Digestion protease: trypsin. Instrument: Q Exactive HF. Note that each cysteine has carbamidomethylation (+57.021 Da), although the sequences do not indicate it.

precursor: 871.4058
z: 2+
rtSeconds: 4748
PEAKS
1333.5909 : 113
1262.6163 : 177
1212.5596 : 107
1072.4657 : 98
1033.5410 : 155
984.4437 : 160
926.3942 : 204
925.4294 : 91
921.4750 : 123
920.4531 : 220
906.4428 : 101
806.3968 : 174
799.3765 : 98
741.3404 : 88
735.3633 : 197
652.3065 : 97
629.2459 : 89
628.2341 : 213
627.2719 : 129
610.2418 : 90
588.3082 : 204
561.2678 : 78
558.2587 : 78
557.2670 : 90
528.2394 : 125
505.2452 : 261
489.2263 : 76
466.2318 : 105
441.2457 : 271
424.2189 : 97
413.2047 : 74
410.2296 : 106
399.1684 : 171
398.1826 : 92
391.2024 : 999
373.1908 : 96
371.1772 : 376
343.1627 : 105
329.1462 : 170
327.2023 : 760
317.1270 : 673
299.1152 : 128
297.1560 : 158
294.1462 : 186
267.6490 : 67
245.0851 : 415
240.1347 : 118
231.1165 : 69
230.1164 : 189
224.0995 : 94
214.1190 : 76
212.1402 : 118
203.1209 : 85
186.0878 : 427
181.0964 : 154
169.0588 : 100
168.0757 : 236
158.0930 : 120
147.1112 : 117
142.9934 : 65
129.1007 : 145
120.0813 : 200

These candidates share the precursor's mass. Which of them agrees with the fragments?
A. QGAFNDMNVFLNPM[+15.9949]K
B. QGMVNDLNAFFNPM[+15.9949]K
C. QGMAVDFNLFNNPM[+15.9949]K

Answer: B (QGMVNDLNAFFNPM[+15.9949]K). How many b and y ions does each candidate match? 5 for A, 10 for B and 6 for C.

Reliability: 99%
Assigned peaks:
391.20: y3
327.20: y3-CH4SO
317.13: b3
186.09: b2
441.25: y4-CH4SO
505.25: y4
168.08: b2-H2O
920.45: y8-CH4SO
628.23: b6-NH3
588.31: y5-CH4SO
926.39: b9-NH3
120.08: immonium F
294.15: y2
1262.62: y11-CH4SO
399.17: b4-NH3
329.15: internal VND
984.44: y8
1033.54: y9-CH4SO
129.10: y1-H2O
299.12: b3-H2O
158.09: a2
147.11: y1
1333.59: b12-H2O
1212.56: y10
169.06: b2-NH3
1072.47: b10-H2O
799.38: y6
652.31: y5
373.19: y3-H2O
398.18: b4-H2O
925.43: b9-H2O
203.12: internal MV-CO
214.12: internal VN
231.12: internal MV